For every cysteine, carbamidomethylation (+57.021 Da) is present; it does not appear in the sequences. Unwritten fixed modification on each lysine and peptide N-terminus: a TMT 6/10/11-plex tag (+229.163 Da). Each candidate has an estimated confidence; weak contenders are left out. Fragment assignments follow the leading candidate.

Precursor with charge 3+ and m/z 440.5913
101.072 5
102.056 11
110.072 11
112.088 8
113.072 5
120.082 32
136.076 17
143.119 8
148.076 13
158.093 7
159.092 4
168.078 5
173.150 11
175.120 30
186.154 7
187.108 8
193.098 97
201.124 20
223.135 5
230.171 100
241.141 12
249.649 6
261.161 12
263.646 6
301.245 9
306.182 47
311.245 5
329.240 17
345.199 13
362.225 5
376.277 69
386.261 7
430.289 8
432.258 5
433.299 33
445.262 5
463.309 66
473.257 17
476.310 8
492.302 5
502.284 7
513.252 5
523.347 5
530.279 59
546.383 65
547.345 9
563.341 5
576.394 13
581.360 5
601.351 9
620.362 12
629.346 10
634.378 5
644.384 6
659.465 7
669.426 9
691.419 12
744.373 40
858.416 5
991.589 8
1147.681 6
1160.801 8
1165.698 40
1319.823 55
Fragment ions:
* 101.072 = immonium Q
* 230.171 = whole tag
* 345.199 = b1+
* 376.277 = y1+
* 445.262 = a2+
* 463.309 = y2+
* 473.257 = b2+
* 502.284 = a3+
* 513.252 = b3-NH3+
* 530.279 = b3+
* 576.394 = y3+
* 601.351 = a4+
* 629.346 = b4+
* 691.419 = y4+
* 744.373 = b5+
Possible sequences: {"DQGVDLSK": "99%"}
Matched intensity: 37% | Protein match: Chaperone protein DnaK (dnaK, Q0K757) | Residues: 248-255 | Protein's organism: Cupriavidus necator

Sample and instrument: The sample under study is from Cupriavidus necator H16. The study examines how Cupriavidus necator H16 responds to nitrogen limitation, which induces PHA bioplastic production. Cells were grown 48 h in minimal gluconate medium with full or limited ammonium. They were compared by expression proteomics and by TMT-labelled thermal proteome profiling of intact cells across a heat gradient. Experimental condition: strain: H16; material: cells. Proteolytic enzyme: trypsin. The mass spectrometer used for acquisition was Q Exactive. Processing: isotope clusters collapsed and converted to charge 1; other peaks left as measured.